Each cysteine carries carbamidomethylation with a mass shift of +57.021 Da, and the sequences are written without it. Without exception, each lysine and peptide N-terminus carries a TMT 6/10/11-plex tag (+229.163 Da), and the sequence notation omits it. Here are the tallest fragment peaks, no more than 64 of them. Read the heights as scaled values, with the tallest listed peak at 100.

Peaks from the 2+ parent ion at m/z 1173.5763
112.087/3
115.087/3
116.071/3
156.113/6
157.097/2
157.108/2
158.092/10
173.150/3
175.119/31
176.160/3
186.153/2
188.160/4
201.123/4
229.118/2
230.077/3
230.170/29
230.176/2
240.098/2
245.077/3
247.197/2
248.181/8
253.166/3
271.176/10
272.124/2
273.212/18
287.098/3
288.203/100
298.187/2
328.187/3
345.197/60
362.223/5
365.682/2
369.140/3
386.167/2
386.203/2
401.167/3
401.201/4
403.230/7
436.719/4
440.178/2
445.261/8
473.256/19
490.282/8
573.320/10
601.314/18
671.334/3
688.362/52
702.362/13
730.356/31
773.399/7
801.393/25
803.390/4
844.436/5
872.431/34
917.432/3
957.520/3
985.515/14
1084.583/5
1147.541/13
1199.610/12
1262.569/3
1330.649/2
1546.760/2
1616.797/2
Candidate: DQQEAALVDMVNDGVEDLR
Est. probability: 0.99
Error: +0.4 ppm
Bond coverage: 16 of 18
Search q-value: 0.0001
From protein: Glutathione S-transferase P (GSTP1, P09211)
Protein positions: 83-101
Taxon: Homo sapiens
Measured neutral mass: 2345.138 Da
Order not shown by the fragments: G14-E16
What each peak is:
288.203	y2+
345.197	b1+
688.362	y6+
872.431	b6+
175.119	y1+
730.356	b4+
230.170	intact tag
801.393	b5+
473.256	b2+
601.314	b3+
985.515	b7+
1147.541	y10+
702.362	a4+
1199.610	b9+
573.320	a3+
271.176	y2-NH3+
158.092	y1-NH3+
445.261	a2+
403.230	y3+
773.399	a5+
844.436	a6+
1084.583	b8+
201.123	int. VE-CO
803.390	y7+
112.087	Imm-R-NH3
1262.569	y11+
957.520	a7+
245.077	int. ED
230.077	int. ND
401.167	int. DGVE
328.187	int. LVD
917.432	y8+
287.098	int. NDG
671.334	y6-NH3+
386.203	y3-NH3+
1616.797	y15+
1330.649	b10+
229.118	int. VE
157.097	int. GV
272.124	int. EAA
386.167	int. QQE
157.108	y1-H2O+

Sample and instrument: The sample under study is from Homo sapiens. Experimental condition: run type: fraction series; material: cells; fraction: 1. The peptides come from proteins digested with trypsin. Recorded with HCD fragmentation (instrument: Q Exactive HF).